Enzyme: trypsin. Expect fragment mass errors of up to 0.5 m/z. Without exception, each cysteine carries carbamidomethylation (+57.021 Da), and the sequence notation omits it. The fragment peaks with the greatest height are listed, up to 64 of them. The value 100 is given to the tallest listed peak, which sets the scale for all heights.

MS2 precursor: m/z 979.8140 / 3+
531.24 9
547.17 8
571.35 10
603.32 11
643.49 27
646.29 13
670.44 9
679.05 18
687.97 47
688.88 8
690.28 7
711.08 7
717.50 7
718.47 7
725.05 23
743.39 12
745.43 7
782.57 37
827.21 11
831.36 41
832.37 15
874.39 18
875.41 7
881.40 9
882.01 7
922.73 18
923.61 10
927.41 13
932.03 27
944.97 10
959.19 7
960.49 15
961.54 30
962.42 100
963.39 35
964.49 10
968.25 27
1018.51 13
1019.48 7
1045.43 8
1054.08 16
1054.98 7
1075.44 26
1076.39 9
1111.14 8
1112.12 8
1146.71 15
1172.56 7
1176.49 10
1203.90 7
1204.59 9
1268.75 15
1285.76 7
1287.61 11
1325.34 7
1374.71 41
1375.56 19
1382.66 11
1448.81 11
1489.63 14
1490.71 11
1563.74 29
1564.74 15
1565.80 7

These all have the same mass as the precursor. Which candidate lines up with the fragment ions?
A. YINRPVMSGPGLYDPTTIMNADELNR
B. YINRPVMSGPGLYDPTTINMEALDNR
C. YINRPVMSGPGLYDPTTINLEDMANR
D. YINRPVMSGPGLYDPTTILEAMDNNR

A

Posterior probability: 99%
Labelled peaks:
y8 962.42
y12++ 687.97
y12 1374.71
y7 831.36
b14++ 782.57
y8 iso1 963.39
b8 961.54
b14 1563.74
b12++ 643.49
b17++ 932.03
y9 1075.44
b13++ 725.05
y12 iso1 1375.56
b7 874.39
b19++ 1054.08
y7 iso1 832.37
y17++ 960.49
b21++ 1146.71
b23++ 1268.75
b14 iso1 1564.74
y13 1489.63
y5 646.29
b9 1018.51
b6 743.39
b13 1448.81
b25++ 1382.66
y14++ 827.21
y13 iso1 1490.71
y10 1176.49
b16++ 881.40
y9 iso1 1076.39
y4 531.24
b4 547.17
b20++ 1111.14
b22++ 1203.90
b24++ 1325.34
b9 iso1 1019.48
b7 iso1 875.41
b12 1285.76
y6 717.50
y13++ 745.43
b11 1172.56